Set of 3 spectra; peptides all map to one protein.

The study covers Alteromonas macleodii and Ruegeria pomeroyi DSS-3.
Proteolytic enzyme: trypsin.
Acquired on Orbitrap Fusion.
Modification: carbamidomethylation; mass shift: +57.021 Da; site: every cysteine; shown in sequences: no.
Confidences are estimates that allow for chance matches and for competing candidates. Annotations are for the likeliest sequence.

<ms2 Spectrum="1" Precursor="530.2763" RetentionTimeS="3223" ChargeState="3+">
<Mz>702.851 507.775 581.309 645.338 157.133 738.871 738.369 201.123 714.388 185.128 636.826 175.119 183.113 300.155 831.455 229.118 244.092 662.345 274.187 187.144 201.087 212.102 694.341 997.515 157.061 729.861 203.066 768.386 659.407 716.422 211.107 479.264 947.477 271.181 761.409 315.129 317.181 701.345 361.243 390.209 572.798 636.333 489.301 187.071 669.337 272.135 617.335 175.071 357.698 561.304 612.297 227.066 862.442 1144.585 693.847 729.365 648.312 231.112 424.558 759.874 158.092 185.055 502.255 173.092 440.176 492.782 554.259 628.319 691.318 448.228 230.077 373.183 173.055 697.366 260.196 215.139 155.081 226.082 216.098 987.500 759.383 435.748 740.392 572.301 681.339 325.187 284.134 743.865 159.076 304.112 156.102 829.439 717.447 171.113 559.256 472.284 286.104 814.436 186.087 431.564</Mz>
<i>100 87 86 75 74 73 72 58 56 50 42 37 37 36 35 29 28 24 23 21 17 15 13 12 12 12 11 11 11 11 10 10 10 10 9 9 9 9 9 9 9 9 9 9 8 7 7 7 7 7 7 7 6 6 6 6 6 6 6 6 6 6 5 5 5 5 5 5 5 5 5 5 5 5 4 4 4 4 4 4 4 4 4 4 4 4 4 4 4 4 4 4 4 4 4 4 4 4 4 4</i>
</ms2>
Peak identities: 175.119 -> y(1) +R, 390.209 -> y(3) +TN, 617.335 -> y(6) +GAV, 714.388 -> y(7) +P, 357.698 -> y(7)²⁺, 435.748 -> y(8)²⁺ +R, 479.264 -> y(9)²⁺ +S, 507.775 -> y(10)²⁺ +G, 581.309 -> y(11)²⁺ +F, 645.338 -> y(12)²⁺ +Q, 702.851 -> y(13)²⁺ +D, 738.369 -> y(14)²⁺ +A, 185.128 -> b(2) +LA, 300.155 -> b(3) +D, 158.092 -> y(1)-NH3, 272.135 -> y(2)-NH3, 373.183 -> y(3)-NH3, 697.366 -> y(7)-NH3, 997.515 -> y(10)-NH3, 1144.585 -> y(11)-NH3, 572.301 -> y(11)-H2O²⁺, 572.798 -> y(11)-NH3²⁺, 636.333 -> y(12)-H2O²⁺, 636.826 -> y(12)-NH3²⁺, 693.847 -> y(13)-H2O²⁺, 694.341 -> y(13)-NH3²⁺, 729.365 -> y(14)-H2O²⁺, 729.861 -> y(14)-NH3²⁺, 157.133 -> a(2), 155.081 -> int PG, 159.076 -> int AD-CO, 171.113 -> int AV, 183.113 -> int VT-H2O, 187.071 -> int AD, 201.123 -> int VT, 216.098 -> int TN, 244.092 -> int DQ, 315.129 -> int ADQ, 325.187 -> int PGAV, 448.228 -> int FGSR, 738.871 -> y(14)²⁺ 13C
Peptide: LADQFGSRPGAVTNR
Chance of being right: 0.99
Another precursor seems to contribute: EVDGGLQTIK/2 at m/z 530.29, with 229.118 -> b(2), 260.196 -> y(2), 361.243 -> y(3), 489.301 -> y(4), 659.407 -> y(6), 831.455 -> y(8)

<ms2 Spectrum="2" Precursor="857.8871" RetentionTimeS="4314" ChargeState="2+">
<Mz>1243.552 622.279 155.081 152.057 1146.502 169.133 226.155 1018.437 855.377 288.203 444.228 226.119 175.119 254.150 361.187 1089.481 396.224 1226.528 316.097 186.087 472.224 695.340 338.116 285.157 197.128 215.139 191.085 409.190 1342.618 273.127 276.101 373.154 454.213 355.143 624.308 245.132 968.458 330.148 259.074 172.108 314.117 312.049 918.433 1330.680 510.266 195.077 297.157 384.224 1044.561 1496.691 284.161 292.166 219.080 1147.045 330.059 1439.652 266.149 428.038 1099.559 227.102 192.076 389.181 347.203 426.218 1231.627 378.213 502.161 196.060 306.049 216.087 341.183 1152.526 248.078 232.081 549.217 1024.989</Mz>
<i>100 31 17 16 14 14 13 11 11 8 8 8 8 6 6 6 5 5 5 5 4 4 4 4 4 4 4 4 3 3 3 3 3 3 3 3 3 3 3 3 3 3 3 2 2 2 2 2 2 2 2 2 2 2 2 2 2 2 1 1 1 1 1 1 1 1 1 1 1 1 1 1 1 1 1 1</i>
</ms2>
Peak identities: 175.119 -> y(1) +R, 347.203 -> y(3) +TA, 510.266 -> y(4) +Y, 624.308 -> y(5) +N, 695.340 -> y(6) +A, 855.377 -> y(7) +C, 1018.437 -> y(8) +Y, 1089.481 -> y(9) +A, 1146.502 -> y(10) +G, 1243.552 -> y(11) +P, 622.279 -> y(11)²⁺, 1342.618 -> y(12) +V, 1496.691 -> y(14) +GP, 219.080 -> b(2) +SM, 276.101 -> b(3) +G, 373.154 -> b(4) +P, 472.224 -> b(5) +V, 1226.528 -> y(11)-NH3, 355.143 -> b(4)-H2O, 454.213 -> b(5)-H2O, 191.085 -> a(2), 444.228 -> a(5), 155.081 -> int GP, 169.133 -> int PV-CO, 186.087 -> int AN, 197.128 -> int PV, 226.119 -> int PGA, 254.150 -> int GPV, 389.181 -> int PGAY
Peptide: SMGPVPGAYCANYTAR
Chance of being right: 0.99

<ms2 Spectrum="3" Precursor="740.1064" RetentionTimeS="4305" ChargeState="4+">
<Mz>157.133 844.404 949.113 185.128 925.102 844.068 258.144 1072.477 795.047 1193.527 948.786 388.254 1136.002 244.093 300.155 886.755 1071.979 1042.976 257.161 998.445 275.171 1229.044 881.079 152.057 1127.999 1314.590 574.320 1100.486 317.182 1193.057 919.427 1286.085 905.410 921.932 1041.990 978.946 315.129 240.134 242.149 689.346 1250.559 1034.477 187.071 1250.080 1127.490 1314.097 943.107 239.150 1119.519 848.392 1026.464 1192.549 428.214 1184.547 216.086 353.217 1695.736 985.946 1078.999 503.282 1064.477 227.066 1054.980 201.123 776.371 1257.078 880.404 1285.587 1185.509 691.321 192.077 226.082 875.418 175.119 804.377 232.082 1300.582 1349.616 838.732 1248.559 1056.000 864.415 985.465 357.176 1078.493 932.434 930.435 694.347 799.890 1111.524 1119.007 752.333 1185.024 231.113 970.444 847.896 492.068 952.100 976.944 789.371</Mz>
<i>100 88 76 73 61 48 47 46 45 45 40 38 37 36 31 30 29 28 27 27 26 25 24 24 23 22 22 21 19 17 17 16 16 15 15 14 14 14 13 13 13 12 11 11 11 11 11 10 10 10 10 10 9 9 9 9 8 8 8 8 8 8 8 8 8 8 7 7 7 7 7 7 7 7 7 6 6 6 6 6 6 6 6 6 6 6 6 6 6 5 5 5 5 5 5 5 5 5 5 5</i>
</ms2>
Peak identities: 275.171 -> y(2) +QK, 388.254 -> y(3) +L, 503.282 -> y(4) +D, 574.320 -> y(5) +A, 689.346 -> y(6) +D, 804.377 -> y(7) +D, 932.434 -> y(8) +Q, 1041.990 -> y(18)²⁺, 795.047 -> y(21)³⁺ +GSR, 844.068 -> y(22)³⁺ +F, 886.755 -> y(23)³⁺ +Q, 925.102 -> y(24)³⁺ +D, 948.786 -> y(25)³⁺ +A, 185.128 -> b(2) +LA, 300.155 -> b(3) +D, 428.214 -> b(4) +Q, 1192.549 -> b(21)²⁺, 1285.587 -> b(23)²⁺ +AD, 257.161 -> y(2)-H2O, 258.144 -> y(2)-NH3, 1111.524 -> y(19)-NH3²⁺, 1257.078 -> y(22)-NH3²⁺, 157.133 -> a(2), 315.129 -> int ADQ, 357.176 -> int DLQ, 844.404 -> y(22)³⁺ 13C, 949.113 -> y(25)³⁺ 13C, 1193.057 -> b(21)²⁺ 13C, 1286.085 -> b(23)²⁺ 13C
Peptide: LADQFGSRPGAVTNRYYEQDDADLQK
Chance of being right: 0.99

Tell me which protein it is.
Lipoprotein, putative (SPO0304, Q5LX94, Ruegeria pomeroyi).

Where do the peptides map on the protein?
SMGPVPGAYCANYTAR (132-147), LADQFGSRPGAVTNR (167-181), LADQFGSRPGAVTNRYYEQDDADLQK (167-192).

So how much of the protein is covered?
Of the 205 residues in the protein, the peptides cover 42, or 20%.